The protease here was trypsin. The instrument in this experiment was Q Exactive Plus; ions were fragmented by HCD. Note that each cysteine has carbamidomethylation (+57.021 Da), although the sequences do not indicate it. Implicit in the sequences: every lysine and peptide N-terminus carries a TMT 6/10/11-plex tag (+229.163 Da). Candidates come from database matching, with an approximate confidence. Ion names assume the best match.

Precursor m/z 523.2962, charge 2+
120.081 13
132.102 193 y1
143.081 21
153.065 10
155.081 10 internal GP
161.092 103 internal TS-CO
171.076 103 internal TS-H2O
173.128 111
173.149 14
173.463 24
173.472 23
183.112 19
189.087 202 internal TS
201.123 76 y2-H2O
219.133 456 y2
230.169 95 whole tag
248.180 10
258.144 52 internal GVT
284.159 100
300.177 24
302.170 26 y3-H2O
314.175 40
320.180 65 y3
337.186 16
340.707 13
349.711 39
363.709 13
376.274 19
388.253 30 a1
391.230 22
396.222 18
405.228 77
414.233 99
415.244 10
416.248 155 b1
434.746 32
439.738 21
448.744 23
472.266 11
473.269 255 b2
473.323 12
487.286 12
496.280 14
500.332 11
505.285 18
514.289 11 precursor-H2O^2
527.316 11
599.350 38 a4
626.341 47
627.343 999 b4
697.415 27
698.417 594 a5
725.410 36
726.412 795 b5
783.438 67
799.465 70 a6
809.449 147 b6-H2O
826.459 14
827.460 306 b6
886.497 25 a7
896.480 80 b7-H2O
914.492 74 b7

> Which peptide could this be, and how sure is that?
WGPGVTSL - 99%

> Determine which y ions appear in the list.
y1, y2 and y3.

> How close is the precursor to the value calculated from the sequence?
Since the calculated m/z is 523.2976, the error works out to -2.7 ppm.

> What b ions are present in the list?
b1, b2, b4, b5, b6 and b7.